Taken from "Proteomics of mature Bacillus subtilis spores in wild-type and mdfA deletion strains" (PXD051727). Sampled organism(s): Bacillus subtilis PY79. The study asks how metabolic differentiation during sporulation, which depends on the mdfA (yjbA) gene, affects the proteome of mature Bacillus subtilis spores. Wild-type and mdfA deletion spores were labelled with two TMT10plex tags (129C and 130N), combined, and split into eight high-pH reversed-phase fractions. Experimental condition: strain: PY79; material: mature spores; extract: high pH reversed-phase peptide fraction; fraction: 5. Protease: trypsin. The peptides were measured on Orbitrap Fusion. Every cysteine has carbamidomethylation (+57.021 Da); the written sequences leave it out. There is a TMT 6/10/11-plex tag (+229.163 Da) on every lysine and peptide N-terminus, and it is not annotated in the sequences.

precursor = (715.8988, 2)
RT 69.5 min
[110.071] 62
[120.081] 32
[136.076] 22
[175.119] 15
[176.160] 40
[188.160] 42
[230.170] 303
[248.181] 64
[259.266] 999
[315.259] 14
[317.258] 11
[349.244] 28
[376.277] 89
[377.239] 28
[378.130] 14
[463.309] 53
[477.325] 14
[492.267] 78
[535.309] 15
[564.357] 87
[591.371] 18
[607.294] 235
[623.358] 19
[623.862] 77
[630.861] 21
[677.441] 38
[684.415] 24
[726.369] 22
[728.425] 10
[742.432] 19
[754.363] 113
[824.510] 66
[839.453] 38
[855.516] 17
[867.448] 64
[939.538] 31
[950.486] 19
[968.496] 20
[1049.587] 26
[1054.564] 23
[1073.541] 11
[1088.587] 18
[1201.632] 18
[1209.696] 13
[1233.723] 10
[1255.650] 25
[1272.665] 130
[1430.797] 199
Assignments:
120.081: imm. F
230.170: intact tag
349.244: a(1)+
376.277: y(1)+
377.239: b(1)+
378.130: int(N(deam)DF)
463.309: y(2)+
492.267: b(2)+
564.357: y(3)+
607.294: b(3)+
677.441: y(4)+
726.369: a(4)+
754.363: b(4)+
824.510: y(5)+
839.453: a(5)+
867.448: b(5)+
939.538: y(6)+
950.486: b(6)-H2O+
968.496: b(6)+
1054.564: y(7)+
1430.797: p+
Candidate: FN(deam)DFITSK (prob. 0.99)
PTMs: deamidation on N2 | Elemental formula: C61[13C]8H105N11[15N]2O19 | Calculated mass: 1429.7859 Da | Mass error: -2.0 ppm | Share of listed intensity explained: 47% | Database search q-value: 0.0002 | Observed mass: 1429.783 Da | Stretches of unproven order: none